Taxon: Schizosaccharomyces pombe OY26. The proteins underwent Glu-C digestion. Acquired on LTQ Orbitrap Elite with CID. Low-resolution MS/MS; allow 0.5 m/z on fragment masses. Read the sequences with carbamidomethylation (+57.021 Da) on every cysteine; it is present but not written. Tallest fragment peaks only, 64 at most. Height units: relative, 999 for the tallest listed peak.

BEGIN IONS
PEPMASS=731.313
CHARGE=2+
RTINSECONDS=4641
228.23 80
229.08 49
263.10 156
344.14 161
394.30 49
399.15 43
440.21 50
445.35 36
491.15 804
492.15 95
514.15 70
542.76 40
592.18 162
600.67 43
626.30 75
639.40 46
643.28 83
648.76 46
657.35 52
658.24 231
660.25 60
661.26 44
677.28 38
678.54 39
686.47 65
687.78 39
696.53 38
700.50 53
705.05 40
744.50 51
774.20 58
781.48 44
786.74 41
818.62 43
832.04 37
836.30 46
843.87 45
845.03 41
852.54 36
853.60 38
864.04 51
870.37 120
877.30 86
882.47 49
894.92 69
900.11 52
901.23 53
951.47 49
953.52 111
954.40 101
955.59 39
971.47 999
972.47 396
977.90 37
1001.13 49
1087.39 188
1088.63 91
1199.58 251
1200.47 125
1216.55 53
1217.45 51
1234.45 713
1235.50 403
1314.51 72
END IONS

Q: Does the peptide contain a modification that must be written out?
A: No, there is none to report.

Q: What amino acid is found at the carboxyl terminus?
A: E, that is, glutamate.

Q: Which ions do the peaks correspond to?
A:
* 263.10 = y2 +DE
* 491.15 = y4 +PM
* 592.18 = y5 +T
* 836.30 = y7 +DE
* 1234.45 = y10 +PWD
* 228.23 = b2 +VK
* 626.30 = b5 +PWD
* 870.37 = b7 +DE
* 971.47 = b8 +T
* 1199.58 = b10 +PM
* 1314.51 = b11 +D
* 658.24 = b11^2
* 953.52 = b8-H2O
* 492.15 = y4 M+1
* 972.47 = b8 M+1
* 1200.47 = b10 M+1
* 1235.50 = y10 M+1

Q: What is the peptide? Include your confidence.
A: VKPWDDETPMDE - 99%

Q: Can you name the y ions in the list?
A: y2, y4, y5, y7 and y10.

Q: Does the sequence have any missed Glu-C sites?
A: 1 missed: after E7.

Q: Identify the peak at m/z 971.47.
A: m/z 971.47 represents b8, namely the first 8 residues (VKPWDDET), charge 1+.